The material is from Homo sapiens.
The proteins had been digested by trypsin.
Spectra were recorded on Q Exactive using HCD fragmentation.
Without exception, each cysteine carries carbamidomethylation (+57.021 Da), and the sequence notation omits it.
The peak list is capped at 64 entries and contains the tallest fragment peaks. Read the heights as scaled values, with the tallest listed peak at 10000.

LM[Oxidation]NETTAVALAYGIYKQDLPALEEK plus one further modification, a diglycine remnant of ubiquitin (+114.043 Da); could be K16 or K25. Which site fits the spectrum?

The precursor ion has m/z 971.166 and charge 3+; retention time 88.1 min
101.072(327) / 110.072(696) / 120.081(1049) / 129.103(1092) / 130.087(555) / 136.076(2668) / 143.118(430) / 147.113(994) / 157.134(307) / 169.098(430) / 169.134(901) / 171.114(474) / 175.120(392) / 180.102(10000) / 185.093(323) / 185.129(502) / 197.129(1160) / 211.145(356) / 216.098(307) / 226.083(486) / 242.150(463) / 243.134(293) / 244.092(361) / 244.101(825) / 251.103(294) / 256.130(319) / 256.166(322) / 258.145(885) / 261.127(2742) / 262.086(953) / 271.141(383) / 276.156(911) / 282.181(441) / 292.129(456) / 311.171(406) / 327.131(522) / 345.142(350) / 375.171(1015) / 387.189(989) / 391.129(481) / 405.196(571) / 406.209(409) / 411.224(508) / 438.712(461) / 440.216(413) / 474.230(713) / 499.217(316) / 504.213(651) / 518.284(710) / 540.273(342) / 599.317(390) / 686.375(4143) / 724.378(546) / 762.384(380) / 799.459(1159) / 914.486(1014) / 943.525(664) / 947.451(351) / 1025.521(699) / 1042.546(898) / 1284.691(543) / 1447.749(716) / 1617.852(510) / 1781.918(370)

The modified site is K16, giving LM[Oxidation]NETTAVALAYGIYK[GG]QDLPALEEK. The observation of y6+ at 686.375, y7+ at 799.459 and y8+ at 914.486 is consistent with K16 and inconsistent with K25.

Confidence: confident
Peak annotations:
- 686.38: y6+
- 261.13: b2+
- 136.08: immonium Y
- 197.13: b2-CH4SO+
- 799.46: y7+
- 129.10: y1-H2O+
- 375.17: b3+
- 914.49: y8+
- 147.11: y1+
- 387.19: y3-H2O+
- 262.09: int. M[Oxidation]N
- 276.16: y2+
- 1042.55: y9+
- 258.15: y2-H2O+
- 1447.75: y11+
- 518.28: y4+
- 1025.52: y9-NH3+
- 504.21: b4+
- 405.20: y3+
- 130.09: y1-NH3+
- 724.38: y11++
- 1284.69: y10+
- 327.13: int. NET-H2O
- 1617.85: y13+
- 411.22: int. PALE
- 185.13: int. AL
- 226.08: int. NE-H2O
- 391.13: int. M[Oxidation]NE
- 171.11: int. AV
- 242.15: int. AVA
- 292.13: int. AYG
- 282.18: int. LPA
- 169.10: int. PA
- 143.12: int. AV-CO
- 440.22: b4-CH4SO+
- 406.21: int. YK[GG]
- 311.17: b3-CH4SO+
- 599.32: int. K[GG]QDL
- 244.09: int. NE
- 211.15: int. LP
- 947.45: b9+
- 345.14: int. NET
- 101.07: immonium Q
- 256.17: int. ALA
- 157.13: int. AL-CO
- 216.10: int. NE-CO
- 243.13: int. LE